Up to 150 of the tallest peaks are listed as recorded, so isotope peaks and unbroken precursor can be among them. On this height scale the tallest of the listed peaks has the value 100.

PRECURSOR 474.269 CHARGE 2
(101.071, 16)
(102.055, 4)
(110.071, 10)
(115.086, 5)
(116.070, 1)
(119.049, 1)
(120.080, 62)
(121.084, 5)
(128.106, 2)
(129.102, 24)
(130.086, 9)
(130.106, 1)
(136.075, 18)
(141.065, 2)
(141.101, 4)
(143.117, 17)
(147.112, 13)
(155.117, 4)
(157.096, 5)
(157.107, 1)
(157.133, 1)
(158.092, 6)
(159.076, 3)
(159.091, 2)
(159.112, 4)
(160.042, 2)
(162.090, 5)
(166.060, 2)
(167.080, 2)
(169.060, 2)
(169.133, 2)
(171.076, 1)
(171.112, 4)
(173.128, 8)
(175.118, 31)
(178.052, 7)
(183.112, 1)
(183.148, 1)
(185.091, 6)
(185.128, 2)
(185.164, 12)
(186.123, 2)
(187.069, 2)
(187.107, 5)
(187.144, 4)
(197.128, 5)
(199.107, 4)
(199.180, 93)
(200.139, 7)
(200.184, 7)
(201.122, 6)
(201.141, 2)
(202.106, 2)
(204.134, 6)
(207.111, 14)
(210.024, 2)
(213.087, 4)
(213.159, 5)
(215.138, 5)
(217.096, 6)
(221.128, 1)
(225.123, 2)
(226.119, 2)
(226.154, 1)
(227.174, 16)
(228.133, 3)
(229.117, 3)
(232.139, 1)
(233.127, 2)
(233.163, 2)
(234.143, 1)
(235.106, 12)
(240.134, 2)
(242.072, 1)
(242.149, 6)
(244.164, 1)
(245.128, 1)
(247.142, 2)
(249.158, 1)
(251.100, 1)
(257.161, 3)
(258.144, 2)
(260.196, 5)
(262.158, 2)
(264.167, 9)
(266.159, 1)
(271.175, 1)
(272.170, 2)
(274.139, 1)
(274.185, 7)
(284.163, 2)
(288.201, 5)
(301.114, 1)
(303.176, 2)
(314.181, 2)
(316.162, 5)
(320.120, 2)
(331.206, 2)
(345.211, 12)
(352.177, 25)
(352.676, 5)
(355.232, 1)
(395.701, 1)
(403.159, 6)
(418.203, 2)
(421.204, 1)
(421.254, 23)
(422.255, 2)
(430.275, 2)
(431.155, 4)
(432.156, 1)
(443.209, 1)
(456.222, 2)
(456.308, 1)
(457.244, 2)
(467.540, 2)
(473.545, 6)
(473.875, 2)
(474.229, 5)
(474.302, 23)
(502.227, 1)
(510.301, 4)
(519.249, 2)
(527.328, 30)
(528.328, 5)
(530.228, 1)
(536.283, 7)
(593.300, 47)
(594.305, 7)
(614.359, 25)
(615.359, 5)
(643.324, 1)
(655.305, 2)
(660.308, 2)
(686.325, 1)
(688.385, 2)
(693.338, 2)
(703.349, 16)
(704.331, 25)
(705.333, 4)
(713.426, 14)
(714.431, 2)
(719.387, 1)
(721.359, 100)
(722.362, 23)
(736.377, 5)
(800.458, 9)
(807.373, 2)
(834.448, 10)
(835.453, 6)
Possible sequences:
1. LIQGDFVR (confident, 99%)
Modifications: none; Molecular formula: C43H70N12O12; Monoisotopic mass: 946.5236 Da; Intensity explained: 51%; From protein: 1-phosphatidylinositol 4-kinase (DDB_G0277537, Q54ZN9); Neutral mass: 946.523 Da
Matched peaks:
101.07,Imm-Q
120.08,Imm-F
121.08,Imm-F M+1
157.11,y1-H2O
158.09,y1-NH3
175.12,y1
199.18,a2
200.18,a2 M+1
227.17,b2
242.15,internal IQ
247.14,internal FV
257.16,y2-NH3
274.19,y2
301.11,internal QGD
320.12,internal GDF
352.18,y6-H2O++
352.68,y6-H2O++ M+1
355.23,b3
421.25,y3
422.26,y3 M+1
519.25,y4-NH3
536.28,y4
593.30,y5
594.31,y5 M+1
703.35,y6-H2O
704.33,y6-NH3
705.33,y6-NH3 M+1
721.36,y6
722.36,y6 M+1
834.45,y7
835.45,y7 M+1

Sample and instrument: Organisms in this study: Dictyostelium discoideum and Salmonella enterica subsp. enterica serovar Typhimurium str. 14028S. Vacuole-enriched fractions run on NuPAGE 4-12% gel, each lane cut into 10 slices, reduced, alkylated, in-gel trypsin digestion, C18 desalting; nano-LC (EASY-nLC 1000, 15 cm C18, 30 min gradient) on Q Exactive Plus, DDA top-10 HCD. Sample details: fraction: gel slice 3. Digestion: trypsin. Fragmentation used: HCD.